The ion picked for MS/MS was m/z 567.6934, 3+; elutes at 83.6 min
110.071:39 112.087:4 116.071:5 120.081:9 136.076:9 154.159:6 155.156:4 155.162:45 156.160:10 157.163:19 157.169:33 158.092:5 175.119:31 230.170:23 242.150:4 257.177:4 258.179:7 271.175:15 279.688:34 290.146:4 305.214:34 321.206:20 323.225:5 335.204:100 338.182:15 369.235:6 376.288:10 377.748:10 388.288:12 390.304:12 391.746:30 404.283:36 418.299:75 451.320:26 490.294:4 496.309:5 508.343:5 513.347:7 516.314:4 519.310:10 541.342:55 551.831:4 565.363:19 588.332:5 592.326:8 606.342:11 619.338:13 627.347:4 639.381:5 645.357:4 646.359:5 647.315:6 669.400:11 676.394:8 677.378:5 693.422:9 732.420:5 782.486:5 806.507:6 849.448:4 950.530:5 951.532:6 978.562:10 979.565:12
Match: (tmtpro)-VHQLLLQNK(tmtpro), 99%
Modifications: a TMTpro tag on the N-terminus and a TMTpro tag on K9
Chemical formula: C65[13C]14H135N17[15N]4O19
Theoretical neutral mass: 1700.0594 Da
Precursor mass error: -0.6 ppm
Explained intensity: 43%
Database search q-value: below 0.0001
Source protein: Carboxyl-terminal PDZ ligand of neuronal nitric oxide synthase protein (NOS1AP, O75052)
Location: 335-343
Organism: Homo sapiens
Observed mass: 1700.058 Da
Stretches of unproven order: none
Marked peaks: immonium H (110.071), b2(2+) (271.175), whole tag (305.214), b3(2+) (335.204), a1 (376.288), b4(2+) (391.746), b1 (404.283), y1 (451.320), a2 (513.347), b2 (541.342), y2 (565.363), b3 (669.400), y3-NH3 (676.394), y3 (693.422), b4 (782.486), y4 (806.507)

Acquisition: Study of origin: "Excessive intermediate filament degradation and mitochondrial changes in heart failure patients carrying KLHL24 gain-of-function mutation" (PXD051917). The specimen is from Homo sapiens. Cleavage enzyme: trypsin. These are HCD spectra acquired on Orbitrap Exploris 480.